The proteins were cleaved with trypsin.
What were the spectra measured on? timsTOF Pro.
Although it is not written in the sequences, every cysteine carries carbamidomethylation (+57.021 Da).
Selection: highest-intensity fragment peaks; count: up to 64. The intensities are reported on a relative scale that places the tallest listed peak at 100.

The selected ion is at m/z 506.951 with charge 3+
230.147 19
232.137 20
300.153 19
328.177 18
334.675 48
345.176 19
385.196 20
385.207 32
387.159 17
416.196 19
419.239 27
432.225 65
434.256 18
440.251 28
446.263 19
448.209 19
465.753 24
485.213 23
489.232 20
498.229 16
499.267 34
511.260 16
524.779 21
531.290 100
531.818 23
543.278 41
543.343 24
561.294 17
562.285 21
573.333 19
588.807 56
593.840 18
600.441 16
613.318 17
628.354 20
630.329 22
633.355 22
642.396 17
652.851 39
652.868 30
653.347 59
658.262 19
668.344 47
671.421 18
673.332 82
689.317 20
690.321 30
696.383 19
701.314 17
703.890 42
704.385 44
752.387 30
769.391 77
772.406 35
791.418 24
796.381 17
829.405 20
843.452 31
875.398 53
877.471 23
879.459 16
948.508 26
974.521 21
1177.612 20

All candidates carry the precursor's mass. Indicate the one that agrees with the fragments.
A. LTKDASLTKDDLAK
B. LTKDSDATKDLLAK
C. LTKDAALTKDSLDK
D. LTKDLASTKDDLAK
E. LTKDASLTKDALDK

The answer is D, LTKDLASTKDDLAK.

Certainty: 99%
Labelled peaks: 531.290 y10++; 653.347 y12++ 13C; 588.807 y11++; 543.278 y5-H2O; 652.851 y12++; 772.406 y7-H2O; 440.251 b4-H2O; 948.508 y9; 465.753 y9-H2O++; 877.471 y8; 345.176 internal TKD; 446.263 y4; 561.294 y5; 642.396 b6